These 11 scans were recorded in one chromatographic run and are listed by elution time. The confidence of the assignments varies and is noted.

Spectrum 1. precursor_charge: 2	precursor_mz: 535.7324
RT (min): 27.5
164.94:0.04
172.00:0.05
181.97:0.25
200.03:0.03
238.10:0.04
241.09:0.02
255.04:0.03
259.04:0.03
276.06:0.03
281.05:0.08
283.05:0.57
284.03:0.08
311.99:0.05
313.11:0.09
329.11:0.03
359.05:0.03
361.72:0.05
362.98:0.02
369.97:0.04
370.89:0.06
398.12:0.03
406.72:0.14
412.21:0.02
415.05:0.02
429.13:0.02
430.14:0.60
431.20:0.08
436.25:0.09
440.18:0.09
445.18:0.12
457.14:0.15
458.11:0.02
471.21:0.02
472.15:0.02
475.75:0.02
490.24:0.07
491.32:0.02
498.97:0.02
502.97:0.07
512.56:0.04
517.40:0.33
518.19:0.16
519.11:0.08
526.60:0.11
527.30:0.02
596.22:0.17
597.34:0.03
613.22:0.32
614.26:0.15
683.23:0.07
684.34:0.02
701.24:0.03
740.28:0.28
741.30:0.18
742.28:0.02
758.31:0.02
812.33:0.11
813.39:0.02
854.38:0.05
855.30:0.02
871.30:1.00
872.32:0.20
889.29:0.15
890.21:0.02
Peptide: EEAQRSGMY
Conf.: secure
Other candidates: none close
PTMs: none; Error: +0.4 ppm; Explained intensity: 60%; Cleavages seen: 6 of 8; Peptide ends: one end was not made by the enzyme
Interpreted peaks: b8-H2O 871.30 | a4 430.14 | y5 613.22 | b7-H2O 740.28 | y1 181.97 | b5-H2O or y5-NH3 596.22 | b8 889.29 | y4 457.14 | b5 614.26 | y7²⁺ 406.72 | b8²⁺ 445.18 | y7 812.33 | parent-H2O²⁺ 526.60 | b4-H2O 440.18 | y2 313.11 | b6-H2O 683.23 | b3-H2O 311.99 | y3 369.97 | b6 701.24 | b2 259.04 | b4 458.11 | y7+i 813.39 | b7 758.31 | b2-H2O 241.09 | b8+i 890.21

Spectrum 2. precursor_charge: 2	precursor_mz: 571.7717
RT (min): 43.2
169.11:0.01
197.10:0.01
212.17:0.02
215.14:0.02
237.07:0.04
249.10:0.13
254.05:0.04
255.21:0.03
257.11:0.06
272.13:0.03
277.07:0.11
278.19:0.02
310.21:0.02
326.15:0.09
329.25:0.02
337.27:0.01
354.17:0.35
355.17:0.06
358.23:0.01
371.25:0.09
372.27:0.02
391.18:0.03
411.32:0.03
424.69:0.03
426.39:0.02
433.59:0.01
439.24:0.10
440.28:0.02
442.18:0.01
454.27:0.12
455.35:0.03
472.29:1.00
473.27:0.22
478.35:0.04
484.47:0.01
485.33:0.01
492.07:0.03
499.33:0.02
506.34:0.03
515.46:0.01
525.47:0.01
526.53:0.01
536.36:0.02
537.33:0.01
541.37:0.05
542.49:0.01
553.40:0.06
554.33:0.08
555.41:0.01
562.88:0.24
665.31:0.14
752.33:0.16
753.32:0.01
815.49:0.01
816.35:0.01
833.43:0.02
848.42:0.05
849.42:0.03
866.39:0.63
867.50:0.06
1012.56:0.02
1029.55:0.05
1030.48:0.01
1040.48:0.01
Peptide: IYNSPEEYK
Conf.: secure
Other candidates: none close
PTMs: none; Error: -0.3 ppm; Explained intensity: 41%; Cleavages seen: 6 of 8; Peptide ends: one end was not made by the enzyme
Interpreted peaks: y7 866.39 | parent-H2O²⁺ 562.88 | y6 752.33 | y5 665.31 | a2 249.10 | b2 277.07 | y3 439.24 | y7+i 867.50 | y8 1029.55 | y7-H2O 848.42 | b4 478.35 | b3 391.18 | y8-H2O²⁺ 506.34 | y7-H2O²⁺ 424.69 | y2 310.21 | b7 833.43 | y8-NH3 1012.56 | y3+i 440.28 | y6+i 753.32 | y8+i 1030.48

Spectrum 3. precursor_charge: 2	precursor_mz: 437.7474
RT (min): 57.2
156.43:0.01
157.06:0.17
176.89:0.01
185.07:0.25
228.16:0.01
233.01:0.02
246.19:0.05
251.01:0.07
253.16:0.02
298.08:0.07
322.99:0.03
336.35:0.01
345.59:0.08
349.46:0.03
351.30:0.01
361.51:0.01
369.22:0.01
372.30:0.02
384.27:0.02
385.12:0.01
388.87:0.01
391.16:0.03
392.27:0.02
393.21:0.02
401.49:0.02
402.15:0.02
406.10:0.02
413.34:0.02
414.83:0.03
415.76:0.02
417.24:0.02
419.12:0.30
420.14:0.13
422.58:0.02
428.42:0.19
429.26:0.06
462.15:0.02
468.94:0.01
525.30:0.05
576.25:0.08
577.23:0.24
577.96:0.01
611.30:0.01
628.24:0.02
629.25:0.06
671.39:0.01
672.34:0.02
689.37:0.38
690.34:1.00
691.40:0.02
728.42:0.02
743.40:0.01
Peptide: AILN[+0.9840]TDVK
Conf.: secure
Other candidates: none close
PTMs: deamidation on N4; Error: -0.6 ppm; Explained intensity: 57%; Cleavages seen: 4 of 7
Interpreted peaks: y6 690.34 | b2 185.07 | y5 577.23 | parent-H2O²⁺ 428.42 | a2 157.06 | y6²⁺ 345.59 | b3 298.08 | b6 629.25 | y2 246.19 | y7²⁺ 402.15 | y6+i 691.40

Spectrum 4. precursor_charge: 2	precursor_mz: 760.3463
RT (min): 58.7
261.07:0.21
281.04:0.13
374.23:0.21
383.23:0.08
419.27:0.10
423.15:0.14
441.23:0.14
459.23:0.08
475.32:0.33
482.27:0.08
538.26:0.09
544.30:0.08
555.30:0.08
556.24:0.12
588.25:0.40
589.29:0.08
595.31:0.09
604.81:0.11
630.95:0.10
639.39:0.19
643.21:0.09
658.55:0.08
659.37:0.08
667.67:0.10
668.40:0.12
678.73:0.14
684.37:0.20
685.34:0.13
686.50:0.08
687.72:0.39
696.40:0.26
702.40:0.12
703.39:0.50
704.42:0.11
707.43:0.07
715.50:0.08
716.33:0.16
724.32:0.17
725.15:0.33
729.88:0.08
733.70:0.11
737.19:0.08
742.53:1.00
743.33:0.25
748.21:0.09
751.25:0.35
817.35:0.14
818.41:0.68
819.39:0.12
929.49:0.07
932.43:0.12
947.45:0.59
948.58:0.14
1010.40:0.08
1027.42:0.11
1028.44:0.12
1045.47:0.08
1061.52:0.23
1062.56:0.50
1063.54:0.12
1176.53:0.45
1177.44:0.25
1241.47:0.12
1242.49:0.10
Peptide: AGGGTN[+0.9840]NEDDLTLGGK
Conf.: favoured
Other candidates: AGGGTNN[+0.9840]EDDLTLGGK, outside chance
The peaks do not settle the modification site.
Interpreted peaks (first sequence): y8 818.41 | y9 947.45 | y7 703.39 | y11 1176.53 | y6 588.25 | parent-H2O²⁺ 751.25 | y5 475.32 | y15²⁺ 725.15 | y14²⁺ 696.40 | y11+i 1177.44 | y10 1061.52 | y4 374.23 | y3 261.07 | y12²⁺ 639.39 | y9+i 948.58 | b9 817.35 | b6-H2O 441.23 | b8 702.40 | b13-H2O 1241.47 | b11-NH3 1028.44 | b7-NH3 556.24 | y8+i 819.39 | b10 932.43 | b11-H2O 1027.42 | y7+i 704.42 | b6 459.23 | b11 1045.47 | y6+i 589.29 | b7-H2O 555.30 | y9-H2O 929.49

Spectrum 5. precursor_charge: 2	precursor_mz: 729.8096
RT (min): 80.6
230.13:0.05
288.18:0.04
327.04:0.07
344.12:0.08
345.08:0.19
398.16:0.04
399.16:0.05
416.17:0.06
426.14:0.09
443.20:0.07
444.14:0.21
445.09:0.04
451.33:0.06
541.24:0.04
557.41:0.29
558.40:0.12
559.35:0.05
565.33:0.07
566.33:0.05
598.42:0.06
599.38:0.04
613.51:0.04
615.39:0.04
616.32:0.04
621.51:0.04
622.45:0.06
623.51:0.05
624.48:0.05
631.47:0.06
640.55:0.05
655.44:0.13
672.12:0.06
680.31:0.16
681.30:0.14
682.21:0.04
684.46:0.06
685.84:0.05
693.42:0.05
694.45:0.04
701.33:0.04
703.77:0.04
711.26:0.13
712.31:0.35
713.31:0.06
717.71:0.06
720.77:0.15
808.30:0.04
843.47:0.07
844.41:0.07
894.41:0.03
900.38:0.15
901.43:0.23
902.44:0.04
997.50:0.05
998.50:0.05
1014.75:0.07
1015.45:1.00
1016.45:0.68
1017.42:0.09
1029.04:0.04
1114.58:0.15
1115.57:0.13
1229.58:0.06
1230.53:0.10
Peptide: N[+0.9840]NDVDGYDNYIR
Conf.: favoured
Other candidates: NN[+0.9840]DVDGYDNYIR, outside chance
The peaks do not settle the modification site.
Interpreted peaks (first sequence): y8 1015.45 | y8+i 1016.45 | b4 444.14 | b3 345.08 | y5 680.31 | parent-H2O²⁺ 720.77 | y9 1114.58 | y7 900.38 | y9+i 1115.57 | b4-H2O 426.14 | y4 565.33 | b3-H2O 327.04 | y6 843.47 | y3 451.33 | a4 416.17 | y10 1229.58 | y8-NH3 998.50 | y8-H2O 997.50 | b2 230.13 | b5-H2O 541.24 | y10²⁺ 615.39 | b4+i 445.09 | y2 288.18 | b8 894.41

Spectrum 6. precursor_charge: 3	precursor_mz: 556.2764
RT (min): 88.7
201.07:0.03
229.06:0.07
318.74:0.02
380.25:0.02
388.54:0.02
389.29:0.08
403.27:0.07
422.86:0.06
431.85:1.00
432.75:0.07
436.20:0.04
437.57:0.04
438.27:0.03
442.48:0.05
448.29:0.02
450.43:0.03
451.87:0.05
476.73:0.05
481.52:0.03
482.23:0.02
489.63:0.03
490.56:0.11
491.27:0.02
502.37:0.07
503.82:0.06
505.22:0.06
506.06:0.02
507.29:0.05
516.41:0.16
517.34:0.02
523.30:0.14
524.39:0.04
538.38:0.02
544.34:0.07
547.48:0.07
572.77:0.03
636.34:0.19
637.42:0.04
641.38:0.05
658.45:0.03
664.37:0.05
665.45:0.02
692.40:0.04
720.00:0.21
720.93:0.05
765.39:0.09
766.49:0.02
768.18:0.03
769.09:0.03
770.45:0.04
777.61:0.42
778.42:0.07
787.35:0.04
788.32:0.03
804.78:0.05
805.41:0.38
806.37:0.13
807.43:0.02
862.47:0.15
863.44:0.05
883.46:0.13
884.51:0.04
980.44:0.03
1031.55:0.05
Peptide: LDGKN[+0.9840]EFPEISTTSK
Conf.: probable
Other candidates: none close
PTMs: deamidation on N5; Error: -1.4 ppm; Explained intensity: 64%; Cleavages seen: 7 of 14
Interpreted peaks: y8²⁺ 431.85 | y14²⁺ 777.61 | b7 805.41 | y13²⁺ 720.00 | y6 636.34 | b9²⁺ 516.41 | y8 862.47 | y5 523.30 | b7+i 806.37 | y7 765.39 | b7²⁺ 403.27 | b2 229.06 | y8+i 863.44 | b9 1031.55 | b8²⁺ 451.87 | b7-H2O 787.35 | y4 436.20 | y6+i 637.42 | y5+i 524.39 | b10²⁺ 572.77 | y7+i 766.49

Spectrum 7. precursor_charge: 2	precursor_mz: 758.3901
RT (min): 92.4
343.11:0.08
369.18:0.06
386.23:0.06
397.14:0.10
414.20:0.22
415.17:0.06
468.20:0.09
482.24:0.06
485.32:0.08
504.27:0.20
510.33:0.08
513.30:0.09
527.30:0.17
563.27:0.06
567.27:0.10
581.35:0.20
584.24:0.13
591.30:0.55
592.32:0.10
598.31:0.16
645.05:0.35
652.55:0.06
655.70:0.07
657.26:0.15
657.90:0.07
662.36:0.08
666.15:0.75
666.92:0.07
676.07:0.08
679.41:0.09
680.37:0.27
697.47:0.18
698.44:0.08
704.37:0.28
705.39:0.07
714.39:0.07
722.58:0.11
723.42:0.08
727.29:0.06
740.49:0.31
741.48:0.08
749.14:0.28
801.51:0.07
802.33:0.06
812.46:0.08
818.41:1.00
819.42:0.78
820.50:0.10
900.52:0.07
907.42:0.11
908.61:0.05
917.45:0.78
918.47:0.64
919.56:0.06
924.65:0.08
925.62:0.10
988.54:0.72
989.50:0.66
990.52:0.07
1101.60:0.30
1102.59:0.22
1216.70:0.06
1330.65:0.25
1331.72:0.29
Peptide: AIDNLAVN[+0.9840]LSNENK
Conf.: probable
Other candidates: none close
PTMs: deamidation on N8; Error: +5.3 ppm; Explained intensity: 54%; Cleavages seen: 9 of 13
Interpreted peaks: y7 819.42 | y12²⁺ 666.15 | y9 989.50 | y8 918.47 | y5 591.30 | y12 1331.72 | y6 704.37 | b7-NH3 680.37 | b4 414.20 | y10 1102.59 | y4 504.27 | b6-NH3 581.35 | b7 697.47 | b5 527.30 | b6 598.31 | b9-H2O 907.42 | b4-NH3 397.14 | y7+i 820.50 | y5+i 592.32 | b9 925.62 | b7-H2O 679.41 | b7+i 698.44 | b8 812.46 | b5-NH3 510.33 | y7-H2O 801.51 | y9+i 990.52 | y6+i 705.39 | y8-H2O 900.52 | y8+i 919.56 | y11 1216.70 | a4 386.23 | b4+i 415.17

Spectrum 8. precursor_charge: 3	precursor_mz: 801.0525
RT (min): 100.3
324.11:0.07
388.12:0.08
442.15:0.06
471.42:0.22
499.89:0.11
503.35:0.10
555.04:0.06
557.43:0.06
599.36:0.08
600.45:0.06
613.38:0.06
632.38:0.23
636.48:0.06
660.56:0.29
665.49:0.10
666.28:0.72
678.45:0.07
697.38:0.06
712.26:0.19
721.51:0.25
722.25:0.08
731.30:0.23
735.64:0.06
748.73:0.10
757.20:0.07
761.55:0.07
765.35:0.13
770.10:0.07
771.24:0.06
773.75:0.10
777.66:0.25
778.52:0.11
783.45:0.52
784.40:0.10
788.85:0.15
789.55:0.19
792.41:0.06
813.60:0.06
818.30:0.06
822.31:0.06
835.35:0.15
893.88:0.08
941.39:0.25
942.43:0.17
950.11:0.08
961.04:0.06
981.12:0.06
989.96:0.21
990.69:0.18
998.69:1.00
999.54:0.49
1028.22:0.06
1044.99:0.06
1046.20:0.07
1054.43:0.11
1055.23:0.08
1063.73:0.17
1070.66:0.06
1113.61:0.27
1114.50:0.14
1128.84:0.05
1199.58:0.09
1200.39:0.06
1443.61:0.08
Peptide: EM[+15.9949]EPNDDIKEAN[+0.9840]GPIVEGVTVK
Conf.: favoured
Other candidates: none close
Interpreted peaks: y10 or y19²⁺ 998.69 | y19³⁺ 666.28 | y11 1113.61 | y14²⁺ 721.51 | y6 632.38 | y9²⁺ 471.42 | y16²⁺ 835.35 | y11+i 1114.50 | y10²⁺ 499.89 | y5 503.35 | b10-H2O 1199.58 | b13-NH3 1443.61 | b3-H2O 388.12 | b19²⁺ 1028.22

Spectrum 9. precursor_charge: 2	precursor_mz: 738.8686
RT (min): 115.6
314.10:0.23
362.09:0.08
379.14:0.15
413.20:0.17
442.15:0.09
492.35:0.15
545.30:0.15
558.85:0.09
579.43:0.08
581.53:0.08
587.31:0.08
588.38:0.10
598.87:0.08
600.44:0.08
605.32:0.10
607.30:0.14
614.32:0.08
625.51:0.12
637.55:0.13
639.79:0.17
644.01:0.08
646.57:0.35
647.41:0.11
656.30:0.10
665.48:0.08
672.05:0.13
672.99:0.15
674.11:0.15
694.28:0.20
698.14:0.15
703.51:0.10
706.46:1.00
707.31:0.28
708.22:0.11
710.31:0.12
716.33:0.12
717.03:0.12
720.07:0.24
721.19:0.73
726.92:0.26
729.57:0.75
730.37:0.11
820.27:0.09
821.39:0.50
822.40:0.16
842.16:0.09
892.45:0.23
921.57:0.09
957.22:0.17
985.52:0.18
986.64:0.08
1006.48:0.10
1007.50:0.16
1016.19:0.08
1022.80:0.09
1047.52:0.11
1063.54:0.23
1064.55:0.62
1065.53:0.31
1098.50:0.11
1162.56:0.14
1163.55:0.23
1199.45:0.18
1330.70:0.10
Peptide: ALEVGN[+0.9840]ADDVLTMK
Conf.: probable
Other candidates: none close
PTMs: deamidation on N6; Error: +3.3 ppm; Explained intensity: 54%; Cleavages seen: 12 of 13
Interpreted peaks: y6 706.46 | parent-H2O²⁺ 729.57 | y10 1064.55 | y7 821.39 | y12²⁺ 646.57 | y10+i 1065.53 | y6+i 707.31 | y11 1163.55 | b3 314.10 | y8 892.45 | b12 1199.45 | b10 985.52 | b4 413.20 | y9 1007.50 | y7+i 822.40 | y4 492.35 | y3 379.14 | y10-NH3 1047.52 | b11 1098.50 | b13 1330.70 | y13²⁺ 703.51 | b7 656.30 | b10+i 986.64 | y3-NH3 362.09

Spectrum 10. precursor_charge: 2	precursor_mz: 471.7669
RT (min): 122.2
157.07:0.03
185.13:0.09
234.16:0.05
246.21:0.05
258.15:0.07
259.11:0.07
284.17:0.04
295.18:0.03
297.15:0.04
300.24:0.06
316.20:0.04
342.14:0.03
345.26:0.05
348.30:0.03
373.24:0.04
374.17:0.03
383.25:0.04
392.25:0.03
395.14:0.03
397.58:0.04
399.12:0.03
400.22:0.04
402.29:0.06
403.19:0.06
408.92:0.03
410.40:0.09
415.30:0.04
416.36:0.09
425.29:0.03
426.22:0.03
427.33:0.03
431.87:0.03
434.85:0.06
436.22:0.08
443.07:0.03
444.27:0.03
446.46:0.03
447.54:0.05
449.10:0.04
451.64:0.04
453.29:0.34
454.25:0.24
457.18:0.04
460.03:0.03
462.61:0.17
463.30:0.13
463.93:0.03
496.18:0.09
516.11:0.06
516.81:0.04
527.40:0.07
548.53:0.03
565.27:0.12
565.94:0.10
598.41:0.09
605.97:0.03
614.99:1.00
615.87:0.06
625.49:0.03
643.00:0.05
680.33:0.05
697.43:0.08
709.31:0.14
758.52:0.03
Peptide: AIDNLAVNL
Conf.: secure
Other candidates: none close
PTMs: none; Error: +1.1 ppm; Explained intensity: 16%; Cleavages seen: 5 of 8; Peptide ends: one end was not made by the enzyme
Interpreted peaks: parent-H2O²⁺ 462.61 | y4 416.36 | b6 598.41 | b2 185.13 | b7 697.43 | b5 527.40 | b3 300.24 | y2 246.21 | y3 345.26 | y7 758.52

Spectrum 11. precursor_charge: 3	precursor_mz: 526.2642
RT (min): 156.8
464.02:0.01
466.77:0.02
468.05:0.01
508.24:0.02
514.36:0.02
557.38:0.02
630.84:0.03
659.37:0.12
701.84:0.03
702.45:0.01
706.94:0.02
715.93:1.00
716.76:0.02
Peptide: AKGGTEVHFGEFGIQ
Conf.: probable
Other candidates: none close
PTMs: none; Error: +1.7 ppm; Explained intensity: 87%; Cleavages seen: 3 of 14; Peptide ends: one end was not made by the enzyme
Interpreted peaks: b14²⁺ 715.93 | b13²⁺ 659.37 | b12²⁺ 630.84

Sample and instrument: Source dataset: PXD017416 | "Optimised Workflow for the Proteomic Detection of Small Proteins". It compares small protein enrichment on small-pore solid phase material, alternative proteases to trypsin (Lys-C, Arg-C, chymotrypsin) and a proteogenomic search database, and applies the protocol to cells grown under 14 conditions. Experimental condition: organism: Bacillus subtilis; strain: 168 trp+; material: cells; extract: Arg-C digest; method: LTQ Orbitrap Elite, CID. The sample was digested using trypsin. The spectra were recorded with CID fragmentation. MS2 resolution: low (0.5 m/z tolerance).